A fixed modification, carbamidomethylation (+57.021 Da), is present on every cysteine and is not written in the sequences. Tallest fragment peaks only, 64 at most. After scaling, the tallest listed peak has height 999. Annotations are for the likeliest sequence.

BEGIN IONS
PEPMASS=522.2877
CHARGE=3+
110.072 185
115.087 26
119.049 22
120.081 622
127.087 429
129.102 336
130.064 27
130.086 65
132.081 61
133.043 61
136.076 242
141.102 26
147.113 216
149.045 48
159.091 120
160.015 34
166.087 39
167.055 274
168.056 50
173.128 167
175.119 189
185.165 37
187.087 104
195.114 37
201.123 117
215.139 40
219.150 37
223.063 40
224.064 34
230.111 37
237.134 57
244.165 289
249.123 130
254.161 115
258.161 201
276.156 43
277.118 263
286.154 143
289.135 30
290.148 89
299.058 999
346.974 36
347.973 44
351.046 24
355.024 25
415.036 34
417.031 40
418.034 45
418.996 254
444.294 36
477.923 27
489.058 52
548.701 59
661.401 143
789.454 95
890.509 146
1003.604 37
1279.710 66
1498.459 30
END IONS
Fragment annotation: y1+ (175.119); y6+ (661.401); y7+ (789.454); y8+ (890.509); y9+ (1003.604); y11+ (1279.710); b2+ (286.154); a2+ (258.161); Imm-F (120.081); Imm-W (159.091)
Proposed peptide: VWFELTQGSITKR
Match confidence: 0.99
Not ruled out: none
PTMs: none
Chemical formula: C72H113N19O20
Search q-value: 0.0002
Protein's organism: Homo sapiens
Residues whose order the peaks leave open: V1-W2, F3-E4, G8-K12

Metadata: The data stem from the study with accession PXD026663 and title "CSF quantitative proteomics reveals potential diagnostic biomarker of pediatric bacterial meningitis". Sample from Homo sapiens. Sample details: material: cerebrospinal fluid. For digestion, trypsin was used. Acquisition instrument: Q Exactive. These are deconvoluted peaks, so an ion of higher charge, the precursor included, can appear at its 1+ m/z.